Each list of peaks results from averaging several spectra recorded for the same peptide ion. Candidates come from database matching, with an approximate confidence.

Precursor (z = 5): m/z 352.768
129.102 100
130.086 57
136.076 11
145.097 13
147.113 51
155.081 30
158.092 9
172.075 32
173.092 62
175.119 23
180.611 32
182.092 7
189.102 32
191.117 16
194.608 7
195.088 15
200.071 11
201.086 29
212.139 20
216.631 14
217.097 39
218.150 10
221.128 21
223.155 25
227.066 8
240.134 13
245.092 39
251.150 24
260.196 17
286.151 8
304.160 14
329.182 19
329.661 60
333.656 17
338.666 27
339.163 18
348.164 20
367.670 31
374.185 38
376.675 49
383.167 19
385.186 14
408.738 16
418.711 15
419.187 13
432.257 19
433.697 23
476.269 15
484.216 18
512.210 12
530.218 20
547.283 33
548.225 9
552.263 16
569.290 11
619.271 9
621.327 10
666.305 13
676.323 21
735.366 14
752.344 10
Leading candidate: AEHRGGSGNFAEDREK (firm, 99%)
PTMs: none | Elemental formula: C71H110N26O27 | Explained intensity: 52% | Bond coverage: 9 of 15 | From protein: Uncharacterized protein YciG (yciG, P21361) | Position in protein: 2-17
Peaks accounted for: 147.113 y1, 432.257 y3, 216.631 y3++, 547.283 y4, 676.323 y5, 338.666 y5++, 374.185 y6++, 201.086 b2, 348.164 b7++, 752.344 b8, 376.675 b8++, 433.697 b9++, 129.102 y1-H2O, 130.086 y1-NH3, 329.661 y5-H2O++, 339.163 b7-H2O++, 367.670 b8-H2O++, 173.092 a2, 172.075 int. GN, 286.151 int. RE, 530.218 int. EDRE

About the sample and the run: Biological source: Escherichia coli. Spectra were acquired by HCD fragmentation.